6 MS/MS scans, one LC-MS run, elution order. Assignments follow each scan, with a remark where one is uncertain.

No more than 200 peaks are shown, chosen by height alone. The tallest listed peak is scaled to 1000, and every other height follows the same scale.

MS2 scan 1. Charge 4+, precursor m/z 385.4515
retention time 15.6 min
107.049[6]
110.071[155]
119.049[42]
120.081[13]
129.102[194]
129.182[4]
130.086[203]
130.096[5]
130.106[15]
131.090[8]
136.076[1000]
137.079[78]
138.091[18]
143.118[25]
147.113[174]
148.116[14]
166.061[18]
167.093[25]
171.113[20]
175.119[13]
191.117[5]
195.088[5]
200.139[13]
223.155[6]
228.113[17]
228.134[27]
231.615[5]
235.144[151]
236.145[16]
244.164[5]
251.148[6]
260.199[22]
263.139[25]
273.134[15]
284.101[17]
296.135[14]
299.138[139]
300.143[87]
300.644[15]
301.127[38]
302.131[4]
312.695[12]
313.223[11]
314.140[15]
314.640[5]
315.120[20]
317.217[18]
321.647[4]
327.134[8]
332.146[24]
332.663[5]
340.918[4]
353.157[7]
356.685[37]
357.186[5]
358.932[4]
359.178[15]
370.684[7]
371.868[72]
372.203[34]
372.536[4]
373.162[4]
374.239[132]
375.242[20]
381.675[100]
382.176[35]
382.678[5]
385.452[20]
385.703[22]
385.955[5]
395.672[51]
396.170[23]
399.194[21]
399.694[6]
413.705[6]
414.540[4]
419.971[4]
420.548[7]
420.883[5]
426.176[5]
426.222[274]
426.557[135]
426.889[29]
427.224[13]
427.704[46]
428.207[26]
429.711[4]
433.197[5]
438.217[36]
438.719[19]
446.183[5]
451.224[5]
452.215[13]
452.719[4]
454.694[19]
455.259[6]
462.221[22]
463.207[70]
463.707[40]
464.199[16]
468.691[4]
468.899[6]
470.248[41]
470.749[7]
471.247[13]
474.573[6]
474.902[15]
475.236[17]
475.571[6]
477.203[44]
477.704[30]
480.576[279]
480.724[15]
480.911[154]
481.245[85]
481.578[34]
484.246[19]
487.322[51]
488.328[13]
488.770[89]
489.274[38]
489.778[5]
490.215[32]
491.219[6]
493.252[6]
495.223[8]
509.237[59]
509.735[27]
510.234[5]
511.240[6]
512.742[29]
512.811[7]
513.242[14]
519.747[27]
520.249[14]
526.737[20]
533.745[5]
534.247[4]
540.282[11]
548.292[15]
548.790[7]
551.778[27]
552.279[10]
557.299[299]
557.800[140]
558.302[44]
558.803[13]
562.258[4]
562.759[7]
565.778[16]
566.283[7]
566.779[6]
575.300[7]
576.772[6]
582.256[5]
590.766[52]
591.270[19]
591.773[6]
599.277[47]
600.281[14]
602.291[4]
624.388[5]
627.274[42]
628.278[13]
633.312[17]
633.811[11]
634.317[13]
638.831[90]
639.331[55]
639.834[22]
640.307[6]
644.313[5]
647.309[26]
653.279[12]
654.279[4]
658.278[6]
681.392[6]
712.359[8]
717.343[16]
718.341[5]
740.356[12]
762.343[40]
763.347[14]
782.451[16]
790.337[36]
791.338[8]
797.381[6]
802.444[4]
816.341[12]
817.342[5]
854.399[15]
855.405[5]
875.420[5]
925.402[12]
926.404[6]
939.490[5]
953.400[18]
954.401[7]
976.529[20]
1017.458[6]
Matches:
  VYYHH[Carbamidomethyl]TGHIGGIK, fairly high, 85%
PTMs: carbamidomethylation on H5
Intensity explained: 69%
Peak labels:
* 110.071 = Imm-H
* 129.102 = y1-H2O
* 130.086 = y1-NH3
* 131.090 = y1-NH3 M+1
* 136.076 = Imm-Y
* 137.079 = Imm-Y M+1
* 143.118 = IG-CO internal
* 147.113 = y1
* 148.116 = y1 M+1
* 167.093 = GH-CO internal
* 171.113 = IG internal
* 195.088 = GH internal
* 223.155 = HI-CO internal
* 228.134 = IGG internal
* 235.144 = a2
* 236.145 = a2 M+1
* 244.164 = y5++
* 251.148 = HI internal
* 260.199 = y2
* 263.139 = b2
* 273.134 = YH-CO internal
* 296.135 = H[Carbamidomethyl]T internal
* 299.138 = YY-CO internal
* 301.127 = YH internal
* 302.131 = YH internal M+1
* 312.695 = y6++
* 317.217 = y3
* 327.134 = YY internal
* 332.146 = HH[Carbamidomethyl] internal
* 353.157 = H[Carbamidomethyl]TG internal
* 371.868 = y10+++
* 372.203 = y10+++ M+1
* 372.536 = y10+++ M+2
* 374.239 = y4
* 375.242 = y4 M+1
* 385.452 = prec++++
* 385.703 = prec++++ M+1
* 385.955 = prec++++ M+2
* 426.222 = y11+++
* 426.557 = y11+++ M+1
* 426.889 = y11+++ M+2
* 427.224 = y11+++ M+3
* 433.197 = HH[Carbamidomethyl]T internal
* 480.576 = y12+++
* 480.911 = y12+++ M+1
* 481.245 = y12+++ M+2
* 481.578 = y12+++ M+3
* 487.322 = y5
* 488.328 = y5 M+1
* 488.770 = y9++
* 489.274 = y9++ M+1
* 489.778 = y9++ M+2
* 490.215 = HH[Carbamidomethyl]TG internal
* 491.219 = HH[Carbamidomethyl]TG internal M+1
* 526.737 = b8++
* 548.292 = y10-H2O++
* 548.790 = y10-H2O++ M+1
* 557.299 = y10++
* 557.800 = y10++ M+1
* 558.302 = y10++ M+2
* 558.803 = y10++ M+3
* 624.388 = y6
* 638.831 = y11++
* 639.331 = y11++ M+1
* 639.834 = y11++ M+2
* 640.307 = b11++
* 782.451 = y8
* 976.529 = y9

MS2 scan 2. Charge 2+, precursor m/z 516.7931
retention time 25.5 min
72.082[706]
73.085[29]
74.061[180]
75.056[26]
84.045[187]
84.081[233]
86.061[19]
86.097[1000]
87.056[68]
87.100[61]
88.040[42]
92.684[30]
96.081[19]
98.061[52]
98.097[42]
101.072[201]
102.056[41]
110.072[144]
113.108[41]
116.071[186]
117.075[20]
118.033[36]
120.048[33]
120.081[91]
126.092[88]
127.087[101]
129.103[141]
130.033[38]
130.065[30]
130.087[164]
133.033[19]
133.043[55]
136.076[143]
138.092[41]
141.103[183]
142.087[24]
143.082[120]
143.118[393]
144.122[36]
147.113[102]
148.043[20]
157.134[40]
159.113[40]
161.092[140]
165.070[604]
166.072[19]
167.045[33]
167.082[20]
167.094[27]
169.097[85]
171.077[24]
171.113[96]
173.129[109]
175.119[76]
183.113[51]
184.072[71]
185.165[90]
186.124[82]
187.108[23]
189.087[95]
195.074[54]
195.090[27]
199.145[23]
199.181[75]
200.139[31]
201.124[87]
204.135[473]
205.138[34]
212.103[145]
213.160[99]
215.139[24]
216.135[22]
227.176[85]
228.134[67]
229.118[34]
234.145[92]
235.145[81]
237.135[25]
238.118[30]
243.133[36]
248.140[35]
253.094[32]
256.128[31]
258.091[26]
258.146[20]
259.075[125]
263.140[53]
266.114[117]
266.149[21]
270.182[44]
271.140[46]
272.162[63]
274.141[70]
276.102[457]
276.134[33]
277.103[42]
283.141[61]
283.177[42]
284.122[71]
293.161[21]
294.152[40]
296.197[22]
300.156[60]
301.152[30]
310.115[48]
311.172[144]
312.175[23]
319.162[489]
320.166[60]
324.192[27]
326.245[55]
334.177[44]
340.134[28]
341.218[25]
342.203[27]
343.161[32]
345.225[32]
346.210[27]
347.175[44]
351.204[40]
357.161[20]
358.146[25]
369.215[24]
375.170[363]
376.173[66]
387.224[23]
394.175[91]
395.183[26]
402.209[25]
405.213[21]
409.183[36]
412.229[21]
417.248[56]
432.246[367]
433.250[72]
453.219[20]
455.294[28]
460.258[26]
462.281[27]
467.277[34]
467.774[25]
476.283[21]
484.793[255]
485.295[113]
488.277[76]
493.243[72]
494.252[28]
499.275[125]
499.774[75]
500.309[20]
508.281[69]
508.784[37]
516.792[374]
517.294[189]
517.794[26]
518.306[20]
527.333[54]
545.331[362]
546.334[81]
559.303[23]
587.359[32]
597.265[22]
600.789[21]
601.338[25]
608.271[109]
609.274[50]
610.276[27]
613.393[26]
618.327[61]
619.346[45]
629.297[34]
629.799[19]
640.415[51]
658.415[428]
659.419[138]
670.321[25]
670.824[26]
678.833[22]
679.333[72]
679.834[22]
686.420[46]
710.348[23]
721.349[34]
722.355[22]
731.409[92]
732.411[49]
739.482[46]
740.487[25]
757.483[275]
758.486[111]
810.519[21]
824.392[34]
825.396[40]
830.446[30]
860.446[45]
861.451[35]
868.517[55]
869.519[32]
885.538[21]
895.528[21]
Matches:
  M[Oxidation]QVILLD[Carbamidomethyl]K, medium, 75%
Peak labels:
* 72.082 = Imm-V
* 73.085 = Imm-V M+1
* 84.045 = Imm-Q-NH3
* 84.081 = Imm-K-NH3
* 86.097 = Imm-L/I
* 87.100 = Imm-L/I M+1
* 101.072 = Imm-Q
* 120.048 = a1
* 129.103 = y1-H2O
* 130.087 = y1-NH3
* 147.113 = y1
* 212.103 = b2-CH4SO
* 258.091 = b2-H2O
* 259.075 = b2-NH3
* 276.102 = b2
* 277.103 = b2 M+1
* 301.152 = y2-H2O
* 311.172 = b3-CH4SO
* 312.175 = b3-CH4SO M+1
* 319.162 = y2
* 320.166 = y2 M+1
* 326.245 = VIL internal
* 341.218 = QVI internal
* 347.175 = a3
* 357.161 = b3-H2O
* 358.146 = b3-NH3
* 375.170 = b3
* 376.173 = b3 M+1
* 432.246 = y3
* 433.250 = y3 M+1
* 484.793 = prec-CH4SO++
* 485.295 = prec-CH4SO++ M+1
* 508.281 = prec-NH3++
* 508.784 = prec-NH3++ M+1
* 516.792 = prec++
* 517.294 = prec++ M+1
* 517.794 = prec++ M+2
* 545.331 = y4
* 546.334 = y4 M+1
* 601.338 = b5
* 658.415 = y5
* 659.419 = y5 M+1
* 757.483 = y6
* 758.486 = y6 M+1
* 868.517 = y7-NH3
* 869.519 = y7-NH3 M+1
* 885.538 = y7

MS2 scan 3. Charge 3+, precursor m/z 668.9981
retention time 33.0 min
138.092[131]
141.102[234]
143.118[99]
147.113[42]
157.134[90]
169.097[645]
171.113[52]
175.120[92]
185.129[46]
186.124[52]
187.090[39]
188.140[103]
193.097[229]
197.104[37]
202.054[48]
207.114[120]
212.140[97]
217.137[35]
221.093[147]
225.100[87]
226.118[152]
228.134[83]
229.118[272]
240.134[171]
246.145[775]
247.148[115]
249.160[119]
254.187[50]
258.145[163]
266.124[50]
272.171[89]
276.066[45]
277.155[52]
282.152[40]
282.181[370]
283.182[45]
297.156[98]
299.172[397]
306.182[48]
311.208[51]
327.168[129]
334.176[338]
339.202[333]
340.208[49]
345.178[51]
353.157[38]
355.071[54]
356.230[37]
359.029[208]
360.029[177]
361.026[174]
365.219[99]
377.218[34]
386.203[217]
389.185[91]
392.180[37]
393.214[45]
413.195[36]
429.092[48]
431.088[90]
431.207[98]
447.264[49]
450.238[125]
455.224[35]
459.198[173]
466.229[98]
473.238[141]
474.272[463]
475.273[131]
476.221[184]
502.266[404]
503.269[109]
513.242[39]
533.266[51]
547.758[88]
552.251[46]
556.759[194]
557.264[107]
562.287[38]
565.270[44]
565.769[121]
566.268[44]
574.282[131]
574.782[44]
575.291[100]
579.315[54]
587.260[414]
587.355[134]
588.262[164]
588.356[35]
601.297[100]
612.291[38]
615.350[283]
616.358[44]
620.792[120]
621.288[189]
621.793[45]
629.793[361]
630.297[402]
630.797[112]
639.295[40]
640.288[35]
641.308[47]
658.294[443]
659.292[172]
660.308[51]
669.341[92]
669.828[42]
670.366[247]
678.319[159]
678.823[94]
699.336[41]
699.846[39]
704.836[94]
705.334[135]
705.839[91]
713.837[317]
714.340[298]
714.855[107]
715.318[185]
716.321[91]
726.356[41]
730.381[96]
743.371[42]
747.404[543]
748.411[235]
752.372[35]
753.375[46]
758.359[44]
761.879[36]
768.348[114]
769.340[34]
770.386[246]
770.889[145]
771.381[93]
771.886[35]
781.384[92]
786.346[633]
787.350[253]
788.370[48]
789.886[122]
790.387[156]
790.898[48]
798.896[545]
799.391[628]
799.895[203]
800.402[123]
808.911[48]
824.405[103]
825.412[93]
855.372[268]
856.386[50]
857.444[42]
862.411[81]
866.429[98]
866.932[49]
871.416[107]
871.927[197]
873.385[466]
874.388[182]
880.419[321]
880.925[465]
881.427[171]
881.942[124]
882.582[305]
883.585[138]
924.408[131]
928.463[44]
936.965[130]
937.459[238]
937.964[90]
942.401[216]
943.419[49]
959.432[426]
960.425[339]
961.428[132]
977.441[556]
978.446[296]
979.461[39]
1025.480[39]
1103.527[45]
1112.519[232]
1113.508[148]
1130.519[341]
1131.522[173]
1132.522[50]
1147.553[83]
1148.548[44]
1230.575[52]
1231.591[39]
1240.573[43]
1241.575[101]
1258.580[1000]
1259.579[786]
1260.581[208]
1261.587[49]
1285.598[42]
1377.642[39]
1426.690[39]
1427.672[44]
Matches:
  SFSHQAGASSK[Acetyl]QPALGYLN, fairly high, 85%
PTMs: acetylation on K11
Intensity explained: 70%
Peak labels:
* 141.102 = PA-CO internal
* 143.118 = Imm-K(ac)
* 157.134 = AL-CO internal
* 169.097 = PA internal
* 171.113 = LG internal
* 185.129 = AL internal
* 193.097 = GY-CO internal
* 197.104 = SH-CO internal
* 207.114 = a2
* 221.093 = GY internal
* 225.100 = SH internal
* 226.118 = QP internal
* 228.134 = y2-H2O
* 229.118 = y2-NH3
* 240.134 = SK[Acetyl]-H2O internal
* 246.145 = y2
* 247.148 = y2 M+1
* 249.160 = YL-CO internal
* 258.145 = SK[Acetyl] internal
* 266.124 = HQ internal
* 277.155 = YL internal
* 282.181 = PAL internal
* 283.182 = PAL internal M+1
* 297.156 = QPA internal
* 299.172 = K[Acetyl]Q internal
* 327.168 = SSK[Acetyl]-H2O internal
* 334.176 = LGY internal
* 339.202 = PALG internal
* 340.208 = PALG internal M+1
* 345.178 = SSK[Acetyl] internal
* 353.157 = SHQ internal
* 386.203 = SK[Acetyl]Q internal
* 392.180 = y3-NH3
* 459.198 = b4
* 466.229 = y4
* 473.238 = SSK[Acetyl]Q internal
* 502.266 = PALGY internal
* 503.269 = PALGY internal M+1
* 556.759 = b11-H2O++
* 557.264 = b11-H2O++ M+1
* 562.287 = y5-NH3
* 565.769 = b11++
* 566.268 = b11++ M+1
* 579.315 = y5
* 587.260 = b5
* 588.262 = b5 M+1
* 615.350 = PALGYL internal
* 616.358 = PALGYL internal M+1
* 620.792 = b12-H2O++
* 621.288 = b12-NH3++
* 621.793 = b12-NH3++ M+1
* 629.793 = b12++
* 630.297 = a6
* 640.288 = b6-H2O
* 658.294 = b6
* 659.292 = b6 M+1
* 678.319 = b13++
* 678.823 = b13++ M+1
* 704.836 = b14-H2O++
* 705.334 = b14-NH3++
* 705.839 = b14-NH3++ M+1
* 713.837 = b14++
* 714.340 = b14++ M+1
* 715.318 = b7
* 716.321 = b7 M+1
* 730.381 = y7-NH3
* 747.404 = y7
* 748.411 = y7 M+1
* 758.359 = a8
* 768.348 = b8-H2O
* 770.386 = b15++
* 770.889 = b15++ M+1
* 786.346 = b8
* 787.350 = b8 M+1
* 789.886 = b16-H2O++
* 790.387 = b16-NH3++
* 798.896 = b16++
* 799.391 = b16++ M+1
* 799.895 = b16++ M+2
* 800.402 = b16++ M+3
* 855.372 = b9-H2O
* 871.416 = b17-H2O++
* 873.385 = b9
* 874.388 = b9 M+1
* 880.419 = b17++
* 880.925 = b17++ M+1
* 881.427 = b17++ M+2
* 928.463 = b18-NH3++
* 936.965 = b18++
* 937.459 = b18++ M+1
* 937.964 = b18++ M+2
* 942.401 = b10-H2O
* 1112.519 = b11-H2O
* 1113.508 = b11-NH3
* 1130.519 = b11
* 1131.522 = b11 M+1
* 1132.522 = b11 M+2
* 1240.573 = b12-H2O
* 1258.580 = b12
* 1259.579 = b12 M+1
* 1260.581 = b12 M+2
* 1261.587 = b12 M+3

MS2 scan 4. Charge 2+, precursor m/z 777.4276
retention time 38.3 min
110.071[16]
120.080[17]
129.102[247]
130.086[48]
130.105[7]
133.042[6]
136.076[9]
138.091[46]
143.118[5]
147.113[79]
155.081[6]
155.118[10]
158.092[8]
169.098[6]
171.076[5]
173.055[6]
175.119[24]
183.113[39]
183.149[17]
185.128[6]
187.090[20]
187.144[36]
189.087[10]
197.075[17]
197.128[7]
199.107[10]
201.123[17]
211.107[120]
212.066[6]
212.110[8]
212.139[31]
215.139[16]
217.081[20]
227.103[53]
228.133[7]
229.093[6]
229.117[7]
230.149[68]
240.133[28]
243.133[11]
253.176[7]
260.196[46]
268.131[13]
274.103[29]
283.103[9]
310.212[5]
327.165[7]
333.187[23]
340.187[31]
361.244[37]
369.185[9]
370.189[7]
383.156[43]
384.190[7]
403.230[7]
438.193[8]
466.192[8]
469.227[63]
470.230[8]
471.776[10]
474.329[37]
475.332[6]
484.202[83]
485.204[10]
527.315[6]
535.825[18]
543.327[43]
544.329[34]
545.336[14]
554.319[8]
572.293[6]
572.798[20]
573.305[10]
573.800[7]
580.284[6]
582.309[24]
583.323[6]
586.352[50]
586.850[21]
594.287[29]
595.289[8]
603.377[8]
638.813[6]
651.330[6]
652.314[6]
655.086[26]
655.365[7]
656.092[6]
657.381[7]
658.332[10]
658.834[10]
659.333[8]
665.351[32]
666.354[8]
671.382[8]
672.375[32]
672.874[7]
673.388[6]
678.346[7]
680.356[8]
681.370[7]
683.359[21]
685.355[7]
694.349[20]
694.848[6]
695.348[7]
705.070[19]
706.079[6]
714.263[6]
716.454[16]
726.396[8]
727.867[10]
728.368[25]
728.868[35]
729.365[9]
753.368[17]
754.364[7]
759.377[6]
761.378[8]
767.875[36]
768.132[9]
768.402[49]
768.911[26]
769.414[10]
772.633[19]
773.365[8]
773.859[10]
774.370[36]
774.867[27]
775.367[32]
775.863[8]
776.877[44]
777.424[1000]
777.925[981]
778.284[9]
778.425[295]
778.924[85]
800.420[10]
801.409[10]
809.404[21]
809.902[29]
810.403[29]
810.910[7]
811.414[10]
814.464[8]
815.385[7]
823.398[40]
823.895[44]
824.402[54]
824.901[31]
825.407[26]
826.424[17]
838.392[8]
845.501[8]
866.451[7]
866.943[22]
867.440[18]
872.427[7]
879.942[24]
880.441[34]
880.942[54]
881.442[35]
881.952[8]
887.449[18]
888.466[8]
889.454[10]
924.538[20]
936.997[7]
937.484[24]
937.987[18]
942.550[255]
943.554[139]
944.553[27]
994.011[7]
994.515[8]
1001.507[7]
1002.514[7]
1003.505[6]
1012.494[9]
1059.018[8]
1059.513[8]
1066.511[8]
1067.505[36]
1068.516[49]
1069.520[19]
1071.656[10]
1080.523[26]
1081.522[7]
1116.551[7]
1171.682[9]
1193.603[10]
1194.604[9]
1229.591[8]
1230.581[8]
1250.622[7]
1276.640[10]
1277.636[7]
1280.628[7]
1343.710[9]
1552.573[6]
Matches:
  VE[Dehydrated]GDTKPELELTLK, fairly high, 90%
PTMs: dehydration on E2
Intensity explained: 64%
Peak labels:
* 129.102 = y1-H2O
* 130.086 = y1-NH3
* 130.105 = y1-H2O M+1
* 147.113 = y1
* 183.113 = a2
* 211.107 = b2
* 212.110 = b2 M+1
* 240.133 = a3
* 260.196 = y2
* 268.131 = b3
* 274.103 = GDT internal
* 340.187 = PEL internal
* 361.244 = y3
* 383.156 = b4
* 466.192 = b5-H2O
* 469.227 = PELE internal
* 470.230 = PELE internal M+1
* 471.776 = y8++
* 474.329 = y4
* 475.332 = y4 M+1
* 484.202 = b5
* 485.204 = b5 M+1
* 527.315 = y9-NH3++
* 535.825 = y9++
* 582.309 = PELEL internal
* 586.352 = y10++
* 586.850 = y10++ M+1
* 594.287 = b6-H2O
* 595.289 = b6-H2O M+1
* 603.377 = y5
* 672.375 = y12++
* 672.874 = y12++ M+1
* 683.359 = PELELT internal
* 716.454 = y6
* 777.424 = prec++
* 777.925 = prec++ M+1
* 778.425 = prec++ M+2
* 778.924 = prec++ M+3
* 810.403 = a8
* 838.392 = b8
* 845.501 = y7
* 924.538 = y8-H2O
* 942.550 = y8
* 943.554 = y8 M+1
* 944.553 = y8 M+2
* 1080.523 = b10
* 1081.522 = b10 M+1
* 1171.682 = y10
* 1193.603 = b11
* 1194.604 = b11 M+1
* 1276.640 = b12-H2O
* 1277.636 = b12-H2O M+1

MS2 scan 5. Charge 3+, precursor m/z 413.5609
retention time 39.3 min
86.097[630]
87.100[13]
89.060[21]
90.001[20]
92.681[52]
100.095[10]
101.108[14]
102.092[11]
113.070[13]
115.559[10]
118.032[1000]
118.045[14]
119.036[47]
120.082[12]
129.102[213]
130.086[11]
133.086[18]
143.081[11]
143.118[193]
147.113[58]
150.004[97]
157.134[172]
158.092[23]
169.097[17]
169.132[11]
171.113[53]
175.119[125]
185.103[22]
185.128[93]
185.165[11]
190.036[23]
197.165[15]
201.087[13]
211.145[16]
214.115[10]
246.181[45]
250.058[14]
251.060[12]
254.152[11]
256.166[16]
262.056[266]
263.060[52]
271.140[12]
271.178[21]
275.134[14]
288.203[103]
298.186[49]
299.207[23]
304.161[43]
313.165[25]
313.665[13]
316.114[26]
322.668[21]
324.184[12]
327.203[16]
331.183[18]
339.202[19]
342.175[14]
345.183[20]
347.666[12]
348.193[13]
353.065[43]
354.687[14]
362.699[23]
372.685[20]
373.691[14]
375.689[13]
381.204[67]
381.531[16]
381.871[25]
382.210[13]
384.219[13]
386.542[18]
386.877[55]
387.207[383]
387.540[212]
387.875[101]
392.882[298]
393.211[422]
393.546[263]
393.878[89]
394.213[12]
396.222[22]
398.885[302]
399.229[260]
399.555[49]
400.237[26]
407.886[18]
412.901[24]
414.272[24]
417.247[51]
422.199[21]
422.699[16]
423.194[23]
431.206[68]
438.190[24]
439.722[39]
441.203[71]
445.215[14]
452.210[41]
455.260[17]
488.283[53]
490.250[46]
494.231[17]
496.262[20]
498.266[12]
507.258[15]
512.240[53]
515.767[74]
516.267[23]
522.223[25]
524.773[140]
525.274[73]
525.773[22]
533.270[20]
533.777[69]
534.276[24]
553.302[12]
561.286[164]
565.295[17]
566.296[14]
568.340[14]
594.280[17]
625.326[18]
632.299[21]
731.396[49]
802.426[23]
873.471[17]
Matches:
  KGIDTVLAELR and an aluminium ion in place of three protons (+23.958 Da), position not fixed by the fragments, medium, 75%
Peak labels:
* 86.097 = Imm-L/I
* 87.100 = Imm-L/I M+1
* 101.108 = a1
* 158.092 = y1-NH3
* 169.097 = b2-NH3
* 175.119 = y1
* 271.178 = y2-NH3
* 288.203 = y2
* 299.207 = b3
* 304.161 = y5-H2O++
* 313.165 = y5++
* 313.665 = y5++ M+1
* 362.699 = y6++
* 396.222 = b4-H2O
* 407.886 = prec-NH3+++
* 423.194 = y3-H2O
* 441.203 = y3
* 494.231 = y4-H2O
* 512.240 = y4
* 625.326 = y5

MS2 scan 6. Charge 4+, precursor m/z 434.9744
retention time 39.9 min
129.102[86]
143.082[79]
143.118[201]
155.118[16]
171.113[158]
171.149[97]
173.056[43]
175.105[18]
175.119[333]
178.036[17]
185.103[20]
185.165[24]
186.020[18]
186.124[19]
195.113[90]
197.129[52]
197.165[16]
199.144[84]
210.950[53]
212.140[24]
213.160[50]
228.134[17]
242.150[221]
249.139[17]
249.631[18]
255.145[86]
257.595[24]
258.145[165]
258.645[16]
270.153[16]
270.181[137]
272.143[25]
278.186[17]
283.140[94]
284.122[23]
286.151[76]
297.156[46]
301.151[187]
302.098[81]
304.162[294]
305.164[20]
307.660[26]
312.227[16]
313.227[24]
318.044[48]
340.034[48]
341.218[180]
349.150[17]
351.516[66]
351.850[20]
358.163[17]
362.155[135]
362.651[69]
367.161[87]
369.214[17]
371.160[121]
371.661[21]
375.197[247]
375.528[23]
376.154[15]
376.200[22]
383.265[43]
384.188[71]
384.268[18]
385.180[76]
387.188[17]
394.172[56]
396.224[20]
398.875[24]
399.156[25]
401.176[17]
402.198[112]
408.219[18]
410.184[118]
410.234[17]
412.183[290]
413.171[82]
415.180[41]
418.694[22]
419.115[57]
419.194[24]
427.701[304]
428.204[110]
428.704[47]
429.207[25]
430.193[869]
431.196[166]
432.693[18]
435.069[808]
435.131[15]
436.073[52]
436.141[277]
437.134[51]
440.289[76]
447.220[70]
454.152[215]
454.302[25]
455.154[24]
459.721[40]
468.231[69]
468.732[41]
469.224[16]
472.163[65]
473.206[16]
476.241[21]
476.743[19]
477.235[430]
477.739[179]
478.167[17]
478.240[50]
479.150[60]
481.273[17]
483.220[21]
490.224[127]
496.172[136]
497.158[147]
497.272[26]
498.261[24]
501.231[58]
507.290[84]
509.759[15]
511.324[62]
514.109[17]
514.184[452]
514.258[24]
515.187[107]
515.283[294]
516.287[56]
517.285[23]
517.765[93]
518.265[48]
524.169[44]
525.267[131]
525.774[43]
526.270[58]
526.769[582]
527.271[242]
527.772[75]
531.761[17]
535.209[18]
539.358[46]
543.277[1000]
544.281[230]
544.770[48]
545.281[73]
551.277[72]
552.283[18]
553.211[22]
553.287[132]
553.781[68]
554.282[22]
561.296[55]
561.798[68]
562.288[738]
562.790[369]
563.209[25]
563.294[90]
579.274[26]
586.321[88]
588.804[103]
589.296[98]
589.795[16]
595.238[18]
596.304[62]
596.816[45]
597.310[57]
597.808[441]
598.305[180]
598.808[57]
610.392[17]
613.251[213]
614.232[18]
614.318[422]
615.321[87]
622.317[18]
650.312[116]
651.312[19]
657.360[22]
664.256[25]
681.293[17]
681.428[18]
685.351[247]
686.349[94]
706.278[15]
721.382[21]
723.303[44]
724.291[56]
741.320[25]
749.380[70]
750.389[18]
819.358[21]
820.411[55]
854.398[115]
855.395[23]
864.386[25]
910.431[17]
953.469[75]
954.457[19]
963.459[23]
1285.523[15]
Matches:
  KGDEIAAVVLQVDAER + an aluminium ion in place of three protons (+23.958 Da) (site open), fairly high, 90%
Peak labels:
* 143.082 = AA internal
* 143.118 = AV-CO internal
* 171.113 = AV internal
* 171.149 = VV-CO internal
* 173.056 = GD internal
* 175.119 = y1
* 185.165 = VL-CO internal
* 186.124 = b2
* 199.144 = VV internal
* 213.160 = VL internal
* 228.134 = QV internal
* 242.150 = LQ internal
* 257.595 = y4++
* 270.181 = AVV internal
* 272.143 = b5++
* 283.140 = b3-H2O
* 284.122 = b3-NH3
* 286.151 = y2-H2O
* 301.151 = b3
* 302.098 = GDE internal
* 304.162 = y2
* 305.164 = y2 M+1
* 307.660 = b6++
* 312.227 = VVL internal
* 341.218 = VLQ internal
* 358.163 = DEI internal
* 362.155 = y6-H2O++
* 371.160 = y6++
* 371.661 = y6++ M+1
* 375.197 = y3
* 376.200 = y3 M+1
* 383.265 = AVVL internal
* 384.268 = AVVL internal M+1
* 402.198 = a4
* 412.183 = b4-H2O
* 413.171 = b4-NH3
* 415.180 = GDEI internal
* 418.694 = y7-H2O++
* 419.194 = y7-H2O++ M+1
* 427.701 = y7++
* 428.204 = y7++ M+1
* 428.704 = y7++ M+2
* 429.207 = y7++ M+3
* 430.193 = b4
* 431.196 = b4 M+1
* 440.289 = VVLQ internal
* 468.231 = y8-H2O++
* 468.732 = y8-H2O++ M+1
* 477.235 = y8++
* 477.739 = y8++ M+1
* 478.240 = y8++ M+2
* 496.172 = y4-H2O
* 497.158 = y4-NH3
* 514.184 = y4
* 515.187 = y4 M+1
* 515.283 = a5
* 516.287 = a5 M+1
* 517.285 = a5 M+2
* 517.765 = y9-H2O++
* 518.265 = y9-H2O++ M+1
* 525.267 = b5-H2O
* 526.270 = b5-H2O M+1
* 526.769 = y9++
* 527.271 = y9++ M+1
* 527.772 = y9++ M+2
* 543.277 = b5
* 544.281 = b5 M+1
* 545.281 = b5 M+2
* 553.287 = y10-H2O++
* 553.781 = y10-NH3++
* 554.282 = y10-NH3++ M+1
* 562.288 = y10++
* 562.790 = y10++ M+1
* 563.294 = y10++ M+2
* 586.321 = a6
* 588.804 = y11-H2O++
* 589.296 = y11-NH3++
* 589.795 = y11-NH3++ M+1
* 595.238 = y5-H2O
* 596.304 = b6-H2O
* 597.808 = y11++
* 598.305 = y11++ M+1
* 598.808 = y11++ M+2
* 613.251 = y5
* 614.318 = b6
* 615.321 = b6 M+1
* 657.360 = a7
* 685.351 = b7
* 686.349 = b7 M+1
* 723.303 = y6-H2O
* 724.291 = y6-NH3
* 854.398 = y7
* 855.395 = y7 M+1
* 953.469 = y8

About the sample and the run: Conditions of this sample: method: data-dependent acquisition. Peptides were produced with trypsin as the protease. Fragmentation: HCD.